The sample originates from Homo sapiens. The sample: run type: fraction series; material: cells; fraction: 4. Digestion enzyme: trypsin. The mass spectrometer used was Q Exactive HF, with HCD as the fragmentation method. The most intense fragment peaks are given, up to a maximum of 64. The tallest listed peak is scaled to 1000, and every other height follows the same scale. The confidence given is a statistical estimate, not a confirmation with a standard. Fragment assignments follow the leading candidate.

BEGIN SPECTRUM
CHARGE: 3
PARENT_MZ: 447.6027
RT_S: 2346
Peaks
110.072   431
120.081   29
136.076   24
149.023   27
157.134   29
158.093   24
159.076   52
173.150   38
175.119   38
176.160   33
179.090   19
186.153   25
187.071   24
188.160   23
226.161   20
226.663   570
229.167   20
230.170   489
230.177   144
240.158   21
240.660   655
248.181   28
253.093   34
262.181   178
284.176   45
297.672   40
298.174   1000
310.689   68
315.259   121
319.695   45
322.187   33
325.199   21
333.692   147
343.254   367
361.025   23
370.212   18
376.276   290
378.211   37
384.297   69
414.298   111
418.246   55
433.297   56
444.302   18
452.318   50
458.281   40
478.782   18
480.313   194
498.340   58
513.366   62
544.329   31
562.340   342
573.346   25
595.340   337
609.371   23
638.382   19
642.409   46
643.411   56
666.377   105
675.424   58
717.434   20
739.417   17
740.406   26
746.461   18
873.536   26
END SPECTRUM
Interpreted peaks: 110.07 (immonium H); 159.08 (internal DA-28); 187.07 (internal DA); 230.17 (intact tag); 240.66 (b2(2+)); 253.09 (internal HD); 298.17 (b3(2+)); 315.26 (a1); 333.69 (b4(2+)); 343.25 (b1); 376.28 (y1); 452.32 (a2); 480.31 (b2); 544.33 (y3-18); 562.34 (y3); 595.34 (b3); 638.38 (a4); 666.38 (b4); 675.42 (y4); 746.46 (y5)
Potential peptides: {"(+229.16)-LHDALDAK(+229.16)": 0.99}
Modified residues: a TMT 6/10/11-plex tag on the N-terminus and a TMT 6/10/11-plex tag on K8; Bonds covered: 6 of 7; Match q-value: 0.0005; Taxon: Homo sapiens; Precursor neutral mass: 1339.786 Da; Order taken from the database: D6-A7